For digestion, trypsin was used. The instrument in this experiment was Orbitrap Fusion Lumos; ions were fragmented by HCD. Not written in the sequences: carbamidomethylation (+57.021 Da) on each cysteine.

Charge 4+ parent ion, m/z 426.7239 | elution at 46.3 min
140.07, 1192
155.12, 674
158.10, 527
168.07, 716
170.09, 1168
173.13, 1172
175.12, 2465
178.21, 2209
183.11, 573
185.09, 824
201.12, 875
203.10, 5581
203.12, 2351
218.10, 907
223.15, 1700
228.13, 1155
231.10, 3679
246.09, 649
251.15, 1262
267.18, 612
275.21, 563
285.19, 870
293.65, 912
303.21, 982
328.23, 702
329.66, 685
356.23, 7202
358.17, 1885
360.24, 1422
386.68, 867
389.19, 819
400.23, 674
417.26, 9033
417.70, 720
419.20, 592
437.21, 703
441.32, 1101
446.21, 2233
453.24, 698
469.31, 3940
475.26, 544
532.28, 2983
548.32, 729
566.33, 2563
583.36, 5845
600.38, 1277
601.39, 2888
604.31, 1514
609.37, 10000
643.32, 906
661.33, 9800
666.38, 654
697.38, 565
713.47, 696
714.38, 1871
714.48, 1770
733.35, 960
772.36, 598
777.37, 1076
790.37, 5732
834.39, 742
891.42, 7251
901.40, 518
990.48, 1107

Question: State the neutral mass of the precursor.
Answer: Evaluating 4 × (m/z − 1.00728) gives 1702.866 Da.

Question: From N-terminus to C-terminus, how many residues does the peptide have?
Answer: Its length is 14 residues.

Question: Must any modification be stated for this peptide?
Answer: Yes. To be listed: a diglycine remnant of ubiquitin on K13.

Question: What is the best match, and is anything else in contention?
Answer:
- KGVAINMVTEEDK[GG]R	99%

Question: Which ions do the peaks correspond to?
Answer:
661.33	y4
417.26	y2
891.42	y6
356.23	b4
583.36	b6
790.37	y5
203.10	int. TE-CO
469.31	b5
231.10	int. TE
532.28	y3
566.33	b6-NH3
175.12	y1
446.21	y6 2+
358.17	int. DK[GG]
173.13	int. VT-CO
228.13	int. IN
990.48	y7
441.32	a5
218.10	int. NM-CO
643.32	y4-H2O
201.12	int. VT
285.19	b3
386.68	y5-H2O 2+
437.21	y6-H2O 2+
328.23	a4
400.23	y2-NH3
246.09	int. NM
267.18	b3-H2O
772.36	y5-H2O
183.11	int. VT-H2O

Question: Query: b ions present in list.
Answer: b3, b4, b5 and b6.

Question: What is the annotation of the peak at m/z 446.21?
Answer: Peak m/z 446.21 -> y6 2+: the last 6 residues (TEEDKR), charge 2+.